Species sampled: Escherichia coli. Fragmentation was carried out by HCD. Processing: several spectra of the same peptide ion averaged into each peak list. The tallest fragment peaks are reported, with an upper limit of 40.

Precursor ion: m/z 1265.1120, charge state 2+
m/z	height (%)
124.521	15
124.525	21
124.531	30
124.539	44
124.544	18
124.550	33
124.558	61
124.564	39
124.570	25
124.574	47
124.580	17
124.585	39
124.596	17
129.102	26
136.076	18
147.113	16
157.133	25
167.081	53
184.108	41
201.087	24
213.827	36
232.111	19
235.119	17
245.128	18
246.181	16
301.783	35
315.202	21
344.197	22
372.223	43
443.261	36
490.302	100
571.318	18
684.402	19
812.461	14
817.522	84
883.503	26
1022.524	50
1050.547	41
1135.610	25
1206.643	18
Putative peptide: QMAESGVTLH[Phospho]ADAAALAQLQAGPAK (prob. 90%)
Elemental formula: C104H174N31O38PS
Monoisotopic mass: 2528.2094 Da
Intensity explained: 19%
Backbone bonds with an ion: 8 of 24
Taxon: Escherichia coli
Order not shown by the fragments: Q1-L16, P23-A24
Ions assigned:
147.11  y1 +K
315.20  y3 +PA
372.22  y4 +G
443.26  y5 +A
571.32  y6 +Q
684.40  y7 +L
812.46  y8 +Q
883.50  y9 +A
129.10  y1-18
232.11  a2